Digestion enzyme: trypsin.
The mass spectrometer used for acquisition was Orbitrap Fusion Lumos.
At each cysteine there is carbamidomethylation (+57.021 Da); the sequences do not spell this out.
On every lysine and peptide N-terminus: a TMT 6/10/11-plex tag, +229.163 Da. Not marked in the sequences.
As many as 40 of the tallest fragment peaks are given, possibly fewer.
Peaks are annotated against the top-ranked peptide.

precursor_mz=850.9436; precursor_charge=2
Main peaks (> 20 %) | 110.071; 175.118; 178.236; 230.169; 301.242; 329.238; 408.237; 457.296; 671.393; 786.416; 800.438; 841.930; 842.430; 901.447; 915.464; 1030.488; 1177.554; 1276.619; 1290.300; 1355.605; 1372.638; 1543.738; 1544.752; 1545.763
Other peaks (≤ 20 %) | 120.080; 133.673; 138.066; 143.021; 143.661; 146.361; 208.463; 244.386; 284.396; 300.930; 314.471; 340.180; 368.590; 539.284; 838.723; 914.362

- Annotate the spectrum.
  y1 (175.118), y6 (800.438), y7 (915.464), y11 (1372.638), b1 (329.238), b2 (457.296), b4 (671.393), b5 (786.416), b6 (901.447), b7 (1030.488), b8 (1177.554), b9 (1276.619), y3-NH3 (408.237), y11-NH3 (1355.605), a1 (301.242), precursor-H2O²⁺ (841.930), precursor-NH3²⁺ (842.430), imm(H) (110.071), imm(F) (120.080), cleaved tag (230.169)

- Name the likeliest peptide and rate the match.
  #1 VQVDDDEFVHIR - secure

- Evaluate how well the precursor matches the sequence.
  Calc. m/z 850.9439, error -0.3 ppm.

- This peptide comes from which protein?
  Cystatin domain-containing protein (CSTB, A0ABI7XP06), residues 57 to 68.

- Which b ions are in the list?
  b1, b2, b4, b5, b6, b7, b8 and b9.

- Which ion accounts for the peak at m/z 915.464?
  At m/z 915.464: y7, corresponding to the last 7 residues (DEFVHIR), charge 1+.